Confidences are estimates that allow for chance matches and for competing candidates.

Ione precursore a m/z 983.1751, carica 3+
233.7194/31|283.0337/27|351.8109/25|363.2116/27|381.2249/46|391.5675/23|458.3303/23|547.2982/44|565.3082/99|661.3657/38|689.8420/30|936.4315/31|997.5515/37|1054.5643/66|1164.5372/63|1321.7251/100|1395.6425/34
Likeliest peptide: FTPPPGVTEEELDLTPAVGFTAIPSPHK
Reliability: 0.60
Alternatives: another sequence or form (prob. 0.40)
Neutral mass: 2946.503 Da
Annotated peaks:
233.7194/31 unknown|283.0337/27 unknown|351.8109/25 unknown|363.2116/27 y3-H2O|381.2249/46 y3|391.5675/23 unknown|458.3303/23 unknown|547.2982/44 y5-H2O|565.3082/99 y5|661.3657/38 y13²⁺|689.8420/30 unknown|936.4315/31 unknown|997.5515/37 y9|1054.5643/66 y10|1164.5372/63 unknown|1321.7251/100 y13|1395.6425/34 unknown

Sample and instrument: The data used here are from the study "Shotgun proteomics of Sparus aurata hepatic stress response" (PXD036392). This sample is of Sparus aurata origin. Experimental condition: material: liver; trial: net handling; time: 45 days. Protease for the digest: trypsin. Analysis was carried out on Q Exactive.